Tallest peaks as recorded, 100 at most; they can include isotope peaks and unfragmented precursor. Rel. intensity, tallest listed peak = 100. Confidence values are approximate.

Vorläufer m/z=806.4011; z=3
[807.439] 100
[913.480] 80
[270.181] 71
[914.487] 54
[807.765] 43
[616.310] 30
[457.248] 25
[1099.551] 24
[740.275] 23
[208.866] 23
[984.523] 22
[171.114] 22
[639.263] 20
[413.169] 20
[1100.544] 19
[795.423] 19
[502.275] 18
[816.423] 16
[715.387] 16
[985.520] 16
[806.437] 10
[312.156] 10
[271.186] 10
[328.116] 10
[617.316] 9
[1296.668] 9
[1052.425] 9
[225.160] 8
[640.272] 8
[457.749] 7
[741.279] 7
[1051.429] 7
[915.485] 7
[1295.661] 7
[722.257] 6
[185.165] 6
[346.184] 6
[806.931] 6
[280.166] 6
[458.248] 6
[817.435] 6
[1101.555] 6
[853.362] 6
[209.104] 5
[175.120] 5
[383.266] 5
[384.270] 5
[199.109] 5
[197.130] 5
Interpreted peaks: y9 at 913.480, b3 at 270.181, y9 M+1 at 914.487, y6 at 616.310, y9++ at 457.248, y11 at 1099.551, y10 at 984.523, b2 at 171.114, int. PDDPVD at 639.263, int. PEGE at 413.169, y11 M+1 at 1100.544, b8 at 795.423, y5 at 502.275, y8 at 816.423, y7 at 715.387, y10 M+1 at 985.520, int. DPV at 312.156, b3 M+1 at 271.186, int. PDD at 328.116, y6 M+1 at 617.316, y13 M+1 at 1296.668, int. PDDPVD M+1 at 640.272, y9++ M+1 at 457.749, y9 M+2 at 915.485, y13 at 1295.661, y3 at 346.184, y9++ M+2 at 458.248, y11 M+2 at 1101.555, y1 at 175.120, b4 at 383.266, int. PT at 199.109, int. PV at 197.130
Putative peptide: GIVLPEGEPDDPVDAPTVNGVGNR - very strong, 99%
Modifications: none; Elemental formula: C103H165N29O38; Theoretical neutral mass: 2416.1870 Da; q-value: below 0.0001; Protein: Beta-phosphoglucomutase (RAM_15150, A0A9R0U8D6); Position in protein: 75-98; Organism: Amycolatopsis mediterranei; Measured neutral mass: 2416.181 Da; Residues whose order the peaks leave open: G1-I2, P5-E8, P9-D11, P12-V13, G20-V21, G22-N23

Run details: The sample is from Amycolatopsis mediterranei S699. Conditions of this sample: material: cells. Protease used: trypsin. The mass spectrometer was Q Exactive.